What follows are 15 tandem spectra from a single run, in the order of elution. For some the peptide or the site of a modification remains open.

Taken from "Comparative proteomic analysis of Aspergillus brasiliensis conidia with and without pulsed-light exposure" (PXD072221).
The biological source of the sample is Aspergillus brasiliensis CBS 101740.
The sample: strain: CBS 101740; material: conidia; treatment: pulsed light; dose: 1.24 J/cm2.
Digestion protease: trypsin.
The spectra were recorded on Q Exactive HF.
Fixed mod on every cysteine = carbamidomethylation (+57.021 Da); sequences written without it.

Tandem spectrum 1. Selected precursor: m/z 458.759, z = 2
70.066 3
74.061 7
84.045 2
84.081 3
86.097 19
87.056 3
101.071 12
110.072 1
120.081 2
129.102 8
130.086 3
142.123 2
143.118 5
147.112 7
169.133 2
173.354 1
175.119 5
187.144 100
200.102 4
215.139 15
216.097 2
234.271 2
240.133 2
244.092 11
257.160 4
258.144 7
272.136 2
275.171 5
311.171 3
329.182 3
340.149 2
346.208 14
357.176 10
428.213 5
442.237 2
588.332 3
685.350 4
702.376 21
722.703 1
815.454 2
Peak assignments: -
Proposed peptide: none found
Measured neutral mass: 915.503 Da

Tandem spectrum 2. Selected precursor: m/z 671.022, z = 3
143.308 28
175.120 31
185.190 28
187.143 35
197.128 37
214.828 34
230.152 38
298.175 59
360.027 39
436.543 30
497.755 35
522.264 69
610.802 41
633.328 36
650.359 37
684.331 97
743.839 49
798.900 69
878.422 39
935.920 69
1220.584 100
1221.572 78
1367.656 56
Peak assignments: y1 +R 175.120, y4 +PYS 522.264, y5 +K 650.359, y8 2+ +TQN(deam) 497.755, y10 +PE 1220.584, y10 2+ 610.802, y11 +F 1367.656, y11 2+ 684.331, y13 2+ +TK 798.900, y5-NH3 633.328, b2-H2O 197.128, b3-H2O 298.175, a2 187.143
Proposed peptide: LTTVTKFPETQN(deam)KPYSR
Match confidence: 80%
Not ruled out: LTTVTKFPETQ(deam)NKPYSR (10%)
Same sequence; the site is what is uncertain.
Measured neutral mass: 2010.044 Da

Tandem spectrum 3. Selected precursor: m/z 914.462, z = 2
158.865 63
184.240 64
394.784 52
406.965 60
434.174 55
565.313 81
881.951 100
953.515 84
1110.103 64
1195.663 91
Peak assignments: y4 565.313, y7 +FQI 953.515, y9 +NK 1195.663
Proposed peptide: NAGEM(ox)INKFQILYNR isolated at M+1
Match confidence: 50%
Not ruled out: N(deam)AGEM(ox)INKFQILYNR (10%)
The extra dalton could be deamidation or an isotope peak.
Measured neutral mass: 1826.909 Da (M+1 peak)

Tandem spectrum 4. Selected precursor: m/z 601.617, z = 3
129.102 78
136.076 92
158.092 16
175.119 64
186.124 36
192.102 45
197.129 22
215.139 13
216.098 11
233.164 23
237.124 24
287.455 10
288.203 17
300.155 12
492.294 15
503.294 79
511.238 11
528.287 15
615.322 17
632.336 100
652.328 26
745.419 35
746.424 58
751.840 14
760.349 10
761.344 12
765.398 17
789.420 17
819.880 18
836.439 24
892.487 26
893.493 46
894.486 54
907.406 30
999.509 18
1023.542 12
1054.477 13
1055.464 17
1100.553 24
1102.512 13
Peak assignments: y1 +R 175.119, y2 +I 288.203, y4 +GF 492.294, y5 +C 652.328, y6 +L 765.398, y7 +A 836.439, y8 +Y 999.509, y9 +T 1100.553, y14 2+ 819.880, y1-NH3 158.092, y13-H2O 2+ 760.349, a2 237.124, imm. Y 136.076
Proposed peptide: YTGENHTYALCGFIR isolated at M+1
Match confidence: 99%
Not ruled out: none in contention
Explained intensity: 31%
Measured neutral mass: 1801.829 Da (M+1 peak)
Order not fixed by the main ion series: T2-H6, G12-F13

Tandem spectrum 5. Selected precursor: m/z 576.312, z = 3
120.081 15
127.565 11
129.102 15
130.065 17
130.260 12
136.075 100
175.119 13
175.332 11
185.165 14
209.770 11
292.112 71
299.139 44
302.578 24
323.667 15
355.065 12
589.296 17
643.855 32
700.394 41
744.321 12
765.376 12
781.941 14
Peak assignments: y1 +R 175.119, y5 2+ 323.667, y11 2+ 643.855, y12 2+ +L 700.394, y13 2+ +Y 781.941, y6-NH3 744.321, a2 299.139, imm. Y 136.075
Proposed peptide: YYLSLVLIDEDARR isolated at M+1
Match confidence: 90%
Not ruled out: none in contention
Explained intensity: 53%
Measured neutral mass: 1725.914 Da (M+1 peak)
Order not fixed by the main ion series: S4-D9, E10-R13

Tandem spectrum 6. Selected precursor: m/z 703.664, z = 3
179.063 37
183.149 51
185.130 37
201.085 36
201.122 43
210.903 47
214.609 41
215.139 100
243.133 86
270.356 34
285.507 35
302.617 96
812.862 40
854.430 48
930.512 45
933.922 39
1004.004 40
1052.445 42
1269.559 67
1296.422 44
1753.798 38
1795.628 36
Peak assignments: y11 1269.559, y14 2+ +AFH 812.862, y16 2+ +IE 933.922, b2 +IE 243.133, a2 215.139
Proposed peptide: IEIEAFHN(deam)GEDFSETLTR
Match confidence: 40%
Not ruled out: none in contention
Measured neutral mass: 2107.970 Da

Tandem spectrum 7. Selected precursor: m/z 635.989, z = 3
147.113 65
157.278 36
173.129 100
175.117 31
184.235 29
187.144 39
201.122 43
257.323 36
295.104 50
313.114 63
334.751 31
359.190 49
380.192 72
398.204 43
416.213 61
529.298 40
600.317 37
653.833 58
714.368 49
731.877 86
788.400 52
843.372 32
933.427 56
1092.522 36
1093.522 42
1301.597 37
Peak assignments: y1 +K 147.113, y3 +PD 359.190, y4 +G 416.213, y5 +L 529.298, y7 +NA 714.368, y10 +D(na)IQ 1092.522, y12 2+ +TL 653.833, y14 2+ +GV 731.877, y4-H2O 398.204, b4-H2O 313.114, b10-H2O 933.427, SI-CO internal 173.129, SI internal 201.122, y10 13C 1093.522
Proposed peptide: EGGSIGVTLDIQNALGPDK, carrying a sodium ion in place of a proton (+21.982 Da) at an undetermined site
Match confidence: 40%
Not ruled out: none in contention
Measured neutral mass: 1904.945 Da

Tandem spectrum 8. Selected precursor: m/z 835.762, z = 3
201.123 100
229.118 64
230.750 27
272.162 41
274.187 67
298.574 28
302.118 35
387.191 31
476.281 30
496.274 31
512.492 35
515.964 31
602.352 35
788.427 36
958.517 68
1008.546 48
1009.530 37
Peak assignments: -
Proposed peptide: none found
Measured neutral mass: 2504.264 Da

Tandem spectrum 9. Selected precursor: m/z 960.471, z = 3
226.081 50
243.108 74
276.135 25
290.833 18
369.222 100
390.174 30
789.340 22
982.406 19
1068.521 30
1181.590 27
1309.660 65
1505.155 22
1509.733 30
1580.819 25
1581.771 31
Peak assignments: y3 +PPR 369.222, y12 1309.660, y15 +ATV 1580.819, b2 +NQ 243.108, b3 +F 390.174, b2-NH3 226.081, QF internal 276.135
Proposed peptide: NQFQGAVSTMYAATVATEGGQFIHPPR isolated at M+1
Match confidence: 60%
Not ruled out: none in contention
Measured neutral mass: 2878.391 Da (M+1 peak)

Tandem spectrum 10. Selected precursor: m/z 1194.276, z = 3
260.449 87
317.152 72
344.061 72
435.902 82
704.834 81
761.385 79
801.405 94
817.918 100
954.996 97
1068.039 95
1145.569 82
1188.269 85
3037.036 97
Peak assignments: b7 801.405, b12 2+ 704.834, b13 2+ +L 761.385, b14 2+ +L 817.918, b20 2+ 1068.039, b22-NH3 2+ 1145.569, precursor-NH3 3+ 1188.269
Proposed peptide: SRDDITLNLQDHLLGGASIDATGSPLTDEALTAAK isolated at M+1
Match confidence: 60%
Not ruled out: none in contention
Measured neutral mass: 3579.806 Da (M+1 peak)

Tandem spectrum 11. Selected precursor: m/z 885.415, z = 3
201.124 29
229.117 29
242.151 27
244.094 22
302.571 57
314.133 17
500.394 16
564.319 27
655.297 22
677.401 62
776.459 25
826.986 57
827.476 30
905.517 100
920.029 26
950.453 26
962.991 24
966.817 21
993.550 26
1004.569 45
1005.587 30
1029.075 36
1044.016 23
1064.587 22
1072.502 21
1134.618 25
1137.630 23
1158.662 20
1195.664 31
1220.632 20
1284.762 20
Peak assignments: y4 564.319, y5 +L 677.401, y6 +V 776.459, y7 +E 905.517, y8 +V 1004.569, b9 1072.502
Proposed peptide: NM(ox)GHFIENLSDDEEVEVLEIFR isolated at M+3
Match confidence: 80%
Not ruled out: none in contention
Measured neutral mass: 2653.223 Da (M+3 peak)

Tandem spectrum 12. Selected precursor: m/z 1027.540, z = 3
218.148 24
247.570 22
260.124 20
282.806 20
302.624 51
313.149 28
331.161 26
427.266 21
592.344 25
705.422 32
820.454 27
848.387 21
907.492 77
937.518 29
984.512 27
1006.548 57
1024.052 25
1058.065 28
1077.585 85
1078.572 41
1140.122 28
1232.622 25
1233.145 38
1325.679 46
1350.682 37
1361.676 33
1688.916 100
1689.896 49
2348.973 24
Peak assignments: y2 +AK 218.148, y6 592.344, y7 +I 705.422, y8 +D 820.454, y9 +S 907.492, y10 +V 1006.548, y11 +A 1077.585, y13 +CI 1350.682, y16 +PLQ 1688.916, y18 2+ +GK 937.518, y20 2+ +LQ 1058.065, y23 2+ +DAY 1232.622, y24 2+ +W 1325.679, SAT internal 260.124, SATA internal 331.161, LQGK internal 427.266
Proposed peptide: VSATAWDAYLQGKPLQCIAVSDIGVFAAK isolated at M+1
Match confidence: 90%
Not ruled out: none in contention
Explained intensity: 62%
Measured neutral mass: 3079.598 Da (M+1 peak)
Order not fixed by the main ion series: V1-A5, D7-Y9, L10-Q11, G12-K13, P14-Q16, C17-I18, G24-A27, A28-K29

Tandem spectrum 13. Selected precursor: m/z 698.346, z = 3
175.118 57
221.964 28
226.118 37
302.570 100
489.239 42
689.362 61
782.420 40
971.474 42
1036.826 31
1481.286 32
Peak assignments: y1 +R 175.118, y4 +QGE 489.239, y6 +SL 689.362, y9 +GPQ 971.474, PQ internal 226.118
Proposed peptide: FSLYFLAYDGPQSLQGER isolated at M+2
Match confidence: 60%
Not ruled out: none in contention
Measured neutral mass: 2092.016 Da (M+2 peak)

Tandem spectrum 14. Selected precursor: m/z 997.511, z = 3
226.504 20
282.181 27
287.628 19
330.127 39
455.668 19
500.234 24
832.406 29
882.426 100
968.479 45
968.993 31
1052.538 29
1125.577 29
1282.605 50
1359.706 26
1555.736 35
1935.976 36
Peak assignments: y7 882.426, y9 +GI 1052.538, y11 +TE 1282.605, y13 +CI 1555.736, y17 1935.976, y17 2+ 968.479, b5 500.234, PLA internal 282.181, EEA internal 330.127
Proposed peptide: GIEEAIEAEIPLAVCITEGIPQHDMVR
Match confidence: 60%
Not ruled out: none in contention
Measured neutral mass: 2989.511 Da

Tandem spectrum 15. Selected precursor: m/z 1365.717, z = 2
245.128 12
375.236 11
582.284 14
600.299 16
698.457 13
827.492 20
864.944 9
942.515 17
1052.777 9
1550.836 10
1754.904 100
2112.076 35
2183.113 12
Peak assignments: y3 +TVR 375.236, y6 +PLI 698.457, y7 +E 827.492, y8 +D 942.515, y15 1754.904, y18 +PFI 2112.076, y19 +A 2183.113, b7-H2O 600.299, PF internal 245.128
Proposed peptide: TTASSVAPFIPNMLEIDDEPLITVR isolated at M+1
Match confidence: 90%
Not ruled out: none in contention
Explained intensity: 85%
Measured neutral mass: 2729.419 Da (M+1 peak)
Order not fixed by the main ion series: T1-V6, P8-I10, P11-D17, P20-I22, T23-R25